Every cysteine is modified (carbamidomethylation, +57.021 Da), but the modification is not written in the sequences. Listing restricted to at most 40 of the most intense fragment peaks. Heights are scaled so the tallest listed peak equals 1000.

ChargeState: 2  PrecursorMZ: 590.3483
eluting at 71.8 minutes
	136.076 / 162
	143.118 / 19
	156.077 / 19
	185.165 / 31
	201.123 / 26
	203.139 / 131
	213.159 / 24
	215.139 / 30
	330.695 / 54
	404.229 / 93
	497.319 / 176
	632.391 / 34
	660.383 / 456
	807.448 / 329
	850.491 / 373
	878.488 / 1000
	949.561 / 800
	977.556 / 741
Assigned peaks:
Imm-Y 136.076
internal-VI-CO 185.165
y2 203.139
internal-VI 213.159
b5^2 330.695
b6^2 404.229
b4 497.319
a5 632.391
b5 660.383
b6 807.448
a7 850.491
b7 878.488
a8 949.561
b8 977.556
Proposed peptide: RVIQYFAVIA, 99%
PTMs: none; Calculated mass: 1178.6812 Da; Precursor error: +0.7 ppm; Bond coverage: 5 of 9; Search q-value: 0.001; Measured neutral mass: 1178.682 Da; Termini: one end was not made by the enzyme

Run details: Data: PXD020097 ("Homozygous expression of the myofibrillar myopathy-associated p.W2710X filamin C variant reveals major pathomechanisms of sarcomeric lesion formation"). Sample source (organism): Mus musculus. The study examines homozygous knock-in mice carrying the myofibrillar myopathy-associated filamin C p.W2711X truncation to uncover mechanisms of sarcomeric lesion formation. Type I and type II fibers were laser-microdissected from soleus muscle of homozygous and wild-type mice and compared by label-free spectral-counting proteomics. Conditions of this sample: material: soleus muscle fiber sarcoplasm, laser-microdissected; extract: tryptic digest. Protein digestion was performed with trypsin. Instrument: Q Exactive.